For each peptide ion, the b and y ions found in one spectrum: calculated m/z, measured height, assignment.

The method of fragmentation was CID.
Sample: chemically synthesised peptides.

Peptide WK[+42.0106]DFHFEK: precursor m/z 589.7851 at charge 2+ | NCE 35
<pre>
	276.155 (5) y2+
	357.192 (25) b2+
	378.677 (1) b5++
	423.224 (21) y3+
	452.211 (1) b6++
	472.219 (12) b3+
	496.745 (9) y7++
	516.732 (12) b7++
	560.283 (11) y4+
	619.287 (3) b4+
	707.351 (21) y5+
	756.346 (18) b5+
	822.378 (100) y6+
	903.415 (16) b6+
	992.484 (15) y7+
	1032.457 (24) b7+
</pre>

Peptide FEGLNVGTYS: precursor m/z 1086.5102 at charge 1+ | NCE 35
<pre>
	334.140 (3) b3+
	427.182 (1) y4+
	447.224 (3) b4+
	526.251 (10) y5+
	561.267 (11) b5+
	640.294 (19) y6+
	660.335 (63) b6+
	717.357 (10) b7+
	753.378 (3) y7+
	810.399 (8) y8+
	818.404 (25) b8+
	981.468 (100) b9+
</pre>

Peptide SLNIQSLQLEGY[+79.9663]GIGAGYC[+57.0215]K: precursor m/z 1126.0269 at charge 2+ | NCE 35
<pre>
	428.250 (9) b4+
	470.207 (6) y3+
	527.228 (34) y4+
	556.309 (9) b5+
	563.225 (2) y10++
	598.265 (19) y5+
	643.341 (8) b6+
	655.287 (100) y6+
	684.289 (4) y12++
	748.318 (2) y13++
	756.425 (12) b7+
	768.371 (15) y7+
	804.860 (4) y14++
	825.392 (92) y8+
	848.376 (6) y15++
	884.484 (14) b8+
	912.405 (9) y16++
	968.947 (17) y17++
	997.568 (35) b9+
	1025.969 (15) y18++
	1068.422 (45) y9+
	1082.511 (20) y19++
	1183.632 (10) b11+
	1254.486 (33) y11+
	1367.570 (75) y12+
	1426.661 (44) b12+
	1483.683 (8) b13+
	1495.629 (17) y13+
	1596.767 (67) b14+
	1608.713 (36) y14+
	1653.788 (16) b15+
	1695.745 (57) y15+
	1724.825 (28) b16+
	1781.847 (6) b17+
	1823.803 (6) y16+
	1944.910 (14) b18+
</pre>